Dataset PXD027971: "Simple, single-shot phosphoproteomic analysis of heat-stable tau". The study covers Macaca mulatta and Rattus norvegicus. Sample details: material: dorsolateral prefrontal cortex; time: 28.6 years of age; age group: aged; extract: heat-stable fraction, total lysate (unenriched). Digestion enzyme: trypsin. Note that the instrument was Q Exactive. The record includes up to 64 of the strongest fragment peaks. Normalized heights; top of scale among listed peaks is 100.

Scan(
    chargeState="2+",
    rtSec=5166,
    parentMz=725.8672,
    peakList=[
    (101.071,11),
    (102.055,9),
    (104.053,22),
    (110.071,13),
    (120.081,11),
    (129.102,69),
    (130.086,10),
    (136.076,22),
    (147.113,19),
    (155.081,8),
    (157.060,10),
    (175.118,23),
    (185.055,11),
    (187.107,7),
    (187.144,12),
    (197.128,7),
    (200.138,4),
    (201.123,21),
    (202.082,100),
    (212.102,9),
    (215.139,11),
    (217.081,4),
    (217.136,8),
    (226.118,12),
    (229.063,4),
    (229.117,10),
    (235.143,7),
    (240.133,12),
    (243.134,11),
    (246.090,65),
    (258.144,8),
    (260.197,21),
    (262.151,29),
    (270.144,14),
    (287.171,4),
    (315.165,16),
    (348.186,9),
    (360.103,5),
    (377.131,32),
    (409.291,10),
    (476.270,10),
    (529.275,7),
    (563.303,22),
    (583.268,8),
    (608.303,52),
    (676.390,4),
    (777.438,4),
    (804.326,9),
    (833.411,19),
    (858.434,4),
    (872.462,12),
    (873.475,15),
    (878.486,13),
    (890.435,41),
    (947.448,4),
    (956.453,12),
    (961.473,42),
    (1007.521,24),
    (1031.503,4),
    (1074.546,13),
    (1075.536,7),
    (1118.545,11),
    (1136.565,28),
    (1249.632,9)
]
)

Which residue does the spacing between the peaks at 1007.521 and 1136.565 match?
Gap of 129.044 observed, consistent with residue mass 129.043 for glutamate (E).

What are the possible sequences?
SNIEETTISSQ(deam)KI
Conf.: 98%

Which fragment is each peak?
imm. E	102.06
b2-17	185.06
b2	202.08
y2	260.20
a3	287.17
b3	315.17
y4	476.27
y5	563.30
y6	676.39
y7	777.44
y8	878.49
y9	1007.52
y10-18	1118.55
y10	1136.57